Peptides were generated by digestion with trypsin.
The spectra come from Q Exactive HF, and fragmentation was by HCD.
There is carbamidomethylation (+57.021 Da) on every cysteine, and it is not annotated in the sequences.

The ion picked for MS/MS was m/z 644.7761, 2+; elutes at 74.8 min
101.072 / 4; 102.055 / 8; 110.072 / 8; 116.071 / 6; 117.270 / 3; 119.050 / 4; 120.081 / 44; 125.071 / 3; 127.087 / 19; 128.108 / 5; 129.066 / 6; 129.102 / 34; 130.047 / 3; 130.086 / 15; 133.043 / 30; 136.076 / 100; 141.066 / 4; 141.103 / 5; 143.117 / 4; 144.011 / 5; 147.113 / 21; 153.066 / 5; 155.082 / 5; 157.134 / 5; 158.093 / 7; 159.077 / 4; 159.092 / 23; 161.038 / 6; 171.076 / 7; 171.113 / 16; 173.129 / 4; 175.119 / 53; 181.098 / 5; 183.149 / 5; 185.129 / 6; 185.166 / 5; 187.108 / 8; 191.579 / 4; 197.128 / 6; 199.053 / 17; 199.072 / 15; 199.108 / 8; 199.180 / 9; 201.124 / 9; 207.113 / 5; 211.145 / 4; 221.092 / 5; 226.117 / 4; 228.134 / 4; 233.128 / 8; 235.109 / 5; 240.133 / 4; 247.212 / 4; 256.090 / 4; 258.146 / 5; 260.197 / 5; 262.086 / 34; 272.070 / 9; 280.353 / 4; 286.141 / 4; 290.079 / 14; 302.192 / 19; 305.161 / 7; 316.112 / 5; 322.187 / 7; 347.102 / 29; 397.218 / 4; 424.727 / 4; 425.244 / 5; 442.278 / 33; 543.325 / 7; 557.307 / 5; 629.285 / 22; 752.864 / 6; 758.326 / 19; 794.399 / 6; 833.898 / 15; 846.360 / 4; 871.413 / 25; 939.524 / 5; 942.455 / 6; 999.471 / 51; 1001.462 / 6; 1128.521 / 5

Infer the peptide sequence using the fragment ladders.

Precursor m/z = 644.7761, charge = 2+, neutral mass = 1287.538 Da.

Start at 19.018 (water plus a proton) and follow the y series from the C-terminus:
y1 175.119: +156.101 = R
y2 322.187: +147.068 = F
y4 629.285: +307.098 = tentatively C(+57.02) + F, order unknown
y5 758.326: +129.041 = E
y6 871.413: +113.087 = L/I
y7 942.455: +71.042 = A
y8 999.471: +57.016 = G
y9 1128.521: +129.050 = E
Taking the last y ion from MH+ leaves 160.02 = C(+57.02)

From the N-terminus, the b series, with one proton (1.007) as its origin:
b2 290.079: +289.072 = tentatively C(+57.02) + E, order unknown
b3 347.102: +57.023 = G

From these steps alone: CEGALE(307.098 Da)FR. I and L are not distinguished.

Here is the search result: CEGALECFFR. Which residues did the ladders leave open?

307.098 = C(cam)F (calculated 307.099)
Peptide mass: 1287.538 Da (calculated).

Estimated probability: 99%
Fragment matches:
175.119,y1
999.471,y8
120.081,Imm-F
262.086,a2
133.043,a1
347.102,b3
871.413,y6
629.285,y4
758.326,y5
290.079,b2
272.070,b2-H2O
102.055,Imm-E
305.161,y2-NH3
322.187,y2
158.093,y1-NH3
942.455,y7
1128.521,y9